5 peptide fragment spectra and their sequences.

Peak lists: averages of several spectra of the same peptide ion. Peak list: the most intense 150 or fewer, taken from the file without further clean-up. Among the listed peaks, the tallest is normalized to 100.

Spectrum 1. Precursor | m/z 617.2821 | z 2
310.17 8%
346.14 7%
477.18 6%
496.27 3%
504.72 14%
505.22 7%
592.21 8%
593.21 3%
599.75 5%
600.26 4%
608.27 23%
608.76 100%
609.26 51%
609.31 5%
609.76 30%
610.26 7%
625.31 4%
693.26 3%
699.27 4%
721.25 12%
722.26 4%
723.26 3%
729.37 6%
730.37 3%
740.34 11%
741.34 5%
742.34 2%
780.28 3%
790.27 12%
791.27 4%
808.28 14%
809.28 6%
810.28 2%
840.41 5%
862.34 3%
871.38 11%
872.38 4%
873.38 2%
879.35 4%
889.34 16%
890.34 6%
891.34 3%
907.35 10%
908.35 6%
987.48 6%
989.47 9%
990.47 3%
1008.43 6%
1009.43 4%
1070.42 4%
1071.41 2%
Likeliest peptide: QPHMDESVYK
Reliability: 99%
Fragment annotation: [(310.17, "y2"), (496.27, "y4"), (625.31, "y5"), (740.34, "y6"), (871.38, "y7"), (1008.43, "y8"), (504.72, "y8^2"), (346.14, "b3-NH3"), (477.18, "b4-NH3"), (592.21, "b5-NH3"), (721.25, "b6-NH3"), (808.28, "b7-NH3"), (907.35, "b8-NH3"), (1070.42, "b9-NH3"), (608.27, "parent-H2O^2"), (608.76, "parent-NH3^2"), (505.22, "y8^2 M+1"), (593.21, "b5-NH3 M+1"), (609.26, "parent-NH3^2 M+1"), (609.76, "parent-NH3^2 M+2"), (610.26, "parent-NH3^2 M+3"), (722.26, "b6-NH3 M+1"), (723.26, "b6-NH3 M+2"), (741.34, "y6 M+1"), (742.34, "y6 M+2"), (809.28, "b7-NH3 M+1"), (810.28, "b7-NH3 M+2"), (872.38, "y7 M+1"), (873.38, "y7 M+2"), (908.35, "b8-NH3 M+1"), (1009.43, "y8 M+1"), (1071.41, "b9-NH3 M+1")]

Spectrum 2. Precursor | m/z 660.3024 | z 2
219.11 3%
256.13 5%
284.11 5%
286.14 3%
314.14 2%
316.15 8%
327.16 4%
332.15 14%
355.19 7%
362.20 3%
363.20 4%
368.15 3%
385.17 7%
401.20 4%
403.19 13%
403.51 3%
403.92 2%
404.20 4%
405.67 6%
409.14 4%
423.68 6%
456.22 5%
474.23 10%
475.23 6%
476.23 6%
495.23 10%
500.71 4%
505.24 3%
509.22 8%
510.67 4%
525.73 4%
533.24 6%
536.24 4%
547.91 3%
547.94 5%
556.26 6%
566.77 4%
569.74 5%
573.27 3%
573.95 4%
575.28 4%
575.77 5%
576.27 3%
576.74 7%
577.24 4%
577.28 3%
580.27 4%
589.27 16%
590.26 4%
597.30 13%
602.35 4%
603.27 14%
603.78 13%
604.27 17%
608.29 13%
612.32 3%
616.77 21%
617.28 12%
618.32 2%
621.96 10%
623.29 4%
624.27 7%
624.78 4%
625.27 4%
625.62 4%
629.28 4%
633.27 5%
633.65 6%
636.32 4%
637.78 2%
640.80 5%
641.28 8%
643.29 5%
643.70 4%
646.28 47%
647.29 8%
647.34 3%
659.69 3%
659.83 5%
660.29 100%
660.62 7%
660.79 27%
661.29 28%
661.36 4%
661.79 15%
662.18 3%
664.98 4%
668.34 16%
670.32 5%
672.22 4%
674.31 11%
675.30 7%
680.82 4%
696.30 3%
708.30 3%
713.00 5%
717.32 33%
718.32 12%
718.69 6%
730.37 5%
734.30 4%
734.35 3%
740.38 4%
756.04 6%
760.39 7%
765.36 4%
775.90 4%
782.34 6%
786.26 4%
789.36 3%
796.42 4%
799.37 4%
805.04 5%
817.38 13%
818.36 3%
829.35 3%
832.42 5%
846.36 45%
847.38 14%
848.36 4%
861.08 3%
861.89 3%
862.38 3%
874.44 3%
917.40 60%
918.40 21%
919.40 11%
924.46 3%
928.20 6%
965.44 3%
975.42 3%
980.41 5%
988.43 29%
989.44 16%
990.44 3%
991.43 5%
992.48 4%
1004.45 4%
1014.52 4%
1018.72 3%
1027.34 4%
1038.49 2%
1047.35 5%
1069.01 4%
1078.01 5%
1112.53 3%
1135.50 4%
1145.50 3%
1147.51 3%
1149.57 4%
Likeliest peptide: SPFAAEAGGEGGGGR
Reliability: 99%
Fragment annotation: [(589.27, "y7"), (646.28, "y8"), (717.32, "y9"), (846.36, "y10"), (423.68, "y10^2"), (988.43, "y12"), (1135.50, "y13"), (616.77, "y14^2"), (332.15, "b3"), (403.19, "b4"), (474.23, "b5"), (603.27, "b6"), (674.31, "b7"), (917.40, "b10"), (1145.50, "b14"), (829.35, "y10-NH3"), (314.14, "b3-H2O"), (385.17, "b4-H2O"), (456.22, "b5-H2O"), (575.28, "a6"), (660.29, "parent^2"), (219.11, "int(FA)"), (617.28, "y14^2 M+1"), (647.29, "y8 M+1"), (660.79, "parent^2 M+1"), (661.29, "parent^2 M+2"), (661.79, "parent^2 M+3"), (718.32, "y9 M+1"), (918.40, "b10 M+1"), (919.40, "b10 M+2"), (989.44, "y12 M+1"), (990.44, "y12 M+2")]

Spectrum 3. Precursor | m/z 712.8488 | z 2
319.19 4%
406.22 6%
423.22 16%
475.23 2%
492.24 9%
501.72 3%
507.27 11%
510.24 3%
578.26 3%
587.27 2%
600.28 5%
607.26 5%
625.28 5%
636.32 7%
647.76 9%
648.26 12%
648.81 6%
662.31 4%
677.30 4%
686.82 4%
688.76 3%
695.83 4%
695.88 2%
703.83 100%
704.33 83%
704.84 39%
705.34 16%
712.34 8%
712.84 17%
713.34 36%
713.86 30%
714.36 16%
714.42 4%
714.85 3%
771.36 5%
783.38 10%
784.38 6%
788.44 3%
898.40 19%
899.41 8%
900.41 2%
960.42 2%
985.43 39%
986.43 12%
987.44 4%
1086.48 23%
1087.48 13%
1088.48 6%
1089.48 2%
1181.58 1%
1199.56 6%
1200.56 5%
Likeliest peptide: QPITSDFETSTAK
Reliability: 99%
Fragment annotation: [(319.19, "y3"), (406.22, "y4"), (507.27, "y5"), (636.32, "y6"), (783.38, "y7"), (898.40, "y8"), (985.43, "y9"), (1086.48, "y10"), (1199.56, "y11"), (600.28, "y11^2"), (648.81, "y12^2"), (423.22, "b4-NH3"), (510.24, "b5-NH3"), (625.28, "b6-NH3"), (771.36, "b7-H2O"), (703.83, "parent-H2O^2"), (712.84, "parent^2"), (704.33, "parent-H2O^2 M+1"), (704.84, "parent-H2O^2 M+2"), (705.34, "parent-H2O^2 M+3"), (784.38, "y7 M+1"), (899.41, "y8 M+1"), (900.41, "y8 M+2"), (986.43, "y9 M+1"), (987.44, "y9 M+2"), (1087.48, "y10 M+1"), (1088.48, "y10 M+2"), (1089.48, "y10 M+3"), (1200.56, "y11 M+1")]

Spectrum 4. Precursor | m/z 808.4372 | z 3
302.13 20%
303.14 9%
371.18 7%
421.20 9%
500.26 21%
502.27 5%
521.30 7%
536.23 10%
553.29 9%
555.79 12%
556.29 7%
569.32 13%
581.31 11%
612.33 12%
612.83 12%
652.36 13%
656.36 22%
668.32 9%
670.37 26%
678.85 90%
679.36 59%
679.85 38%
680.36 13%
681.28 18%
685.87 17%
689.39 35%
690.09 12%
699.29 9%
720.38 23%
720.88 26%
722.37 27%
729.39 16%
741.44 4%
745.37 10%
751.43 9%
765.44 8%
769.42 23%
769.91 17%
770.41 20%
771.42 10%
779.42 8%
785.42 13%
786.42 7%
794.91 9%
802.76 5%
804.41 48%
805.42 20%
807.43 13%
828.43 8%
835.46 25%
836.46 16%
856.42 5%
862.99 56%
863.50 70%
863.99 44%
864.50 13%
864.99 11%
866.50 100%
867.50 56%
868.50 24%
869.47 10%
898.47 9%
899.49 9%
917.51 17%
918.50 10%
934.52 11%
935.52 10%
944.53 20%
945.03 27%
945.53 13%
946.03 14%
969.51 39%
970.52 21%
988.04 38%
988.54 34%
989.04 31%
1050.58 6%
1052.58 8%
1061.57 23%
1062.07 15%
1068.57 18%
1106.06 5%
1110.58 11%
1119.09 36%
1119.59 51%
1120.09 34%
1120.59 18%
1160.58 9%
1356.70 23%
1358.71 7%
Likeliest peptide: SVDFSYPVRPDILVLSNFNLK
Reliability: 90%
Fragment annotation: [(521.30, "y4"), (722.37, "y6"), (835.46, "y7"), (934.52, "y8"), (862.99, "y15^2"), (944.53, "y16^2"), (988.04, "y17^2"), (1061.57, "y18^2"), (1119.09, "y19^2"), (779.42, "y20^3"), (302.13, "b3"), (536.23, "b5"), (699.29, "b6"), (745.37, "b13^2"), (794.91, "b14^2"), (1110.58, "y19-NH3^2"), (681.28, "b6-H2O"), (802.76, "parent-NH3^3"), (303.14, "b3 M+1"), (836.46, "y7 M+1"), (863.50, "y15^2 M+1"), (863.99, "y15^2 M+2"), (864.50, "y15^2 M+3"), (935.52, "y8 M+1"), (945.03, "y16^2 M+1"), (945.53, "y16^2 M+2"), (946.03, "y16^2 M+3"), (988.54, "y17^2 M+1"), (989.04, "y17^2 M+2"), (1062.07, "y18^2 M+1"), (1119.59, "y19^2 M+1"), (1120.09, "y19^2 M+2"), (1120.59, "y19^2 M+3")]

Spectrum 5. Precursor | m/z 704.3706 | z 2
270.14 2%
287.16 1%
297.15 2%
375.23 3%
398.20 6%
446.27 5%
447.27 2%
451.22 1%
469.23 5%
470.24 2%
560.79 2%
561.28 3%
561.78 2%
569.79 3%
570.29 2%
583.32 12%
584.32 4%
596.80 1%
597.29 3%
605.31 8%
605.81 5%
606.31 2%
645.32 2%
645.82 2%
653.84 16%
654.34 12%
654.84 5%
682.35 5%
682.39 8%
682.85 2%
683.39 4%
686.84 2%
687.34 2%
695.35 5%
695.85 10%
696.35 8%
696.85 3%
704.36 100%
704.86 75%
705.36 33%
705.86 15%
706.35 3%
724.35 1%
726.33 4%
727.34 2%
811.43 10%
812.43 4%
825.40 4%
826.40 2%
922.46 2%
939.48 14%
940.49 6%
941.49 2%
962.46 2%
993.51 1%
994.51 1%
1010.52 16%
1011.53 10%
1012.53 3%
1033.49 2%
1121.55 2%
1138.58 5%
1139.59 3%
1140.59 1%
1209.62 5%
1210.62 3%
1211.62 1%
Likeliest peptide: TPAQAQEVHASLR
Reliability: 99%
Fragment annotation: [(375.23, "y3"), (446.27, "y4"), (583.32, "y5"), (682.39, "y6"), (811.43, "y7"), (939.48, "y8"), (1010.52, "y9"), (1138.58, "y10"), (569.79, "y10^2"), (1209.62, "y11"), (605.31, "y11^2"), (653.84, "y12^2"), (270.14, "b3"), (398.20, "b4"), (469.23, "b5"), (597.29, "b6"), (726.33, "b7"), (825.40, "b8"), (962.46, "b9"), (1033.49, "b10"), (922.46, "y8-NH3"), (1121.55, "y10-NH3"), (560.79, "y10-H2O^2"), (561.28, "y10-NH3^2"), (596.80, "y11-NH3^2"), (645.32, "y12-NH3^2"), (451.22, "b5-H2O"), (695.35, "parent-H2O^2"), (695.85, "parent-NH3^2"), (704.36, "parent^2"), (297.15, "int(PAQ)"), (447.27, "y4 M+1"), (470.24, "b5 M+1"), (561.78, "y10-NH3^2 M+1"), (570.29, "y10^2 M+1"), (584.32, "y5 M+1"), (605.81, "y11^2 M+1"), (606.31, "y11^2 M+2"), (645.82, "y12-NH3^2 M+1"), (654.34, "y12^2 M+1"), (654.84, "y12^2 M+2"), (683.39, "y6 M+1"), (696.35, "parent-NH3^2 M+1"), (696.85, "parent-NH3^2 M+2"), (704.86, "parent^2 M+1"), (705.36, "parent^2 M+2"), (705.86, "parent^2 M+3"), (727.34, "b7 M+1"), (812.43, "y7 M+1"), (826.40, "b8 M+1"), (940.49, "y8 M+1"), (941.49, "y8 M+2"), (1011.53, "y9 M+1"), (1012.53, "y9 M+2"), (1139.59, "y10 M+1"), (1140.59, "y10 M+2"), (1210.62, "y11 M+1"), (1211.62, "y11 M+2")]

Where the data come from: The sample material stems from Zea mays. Ions fragmented via CID.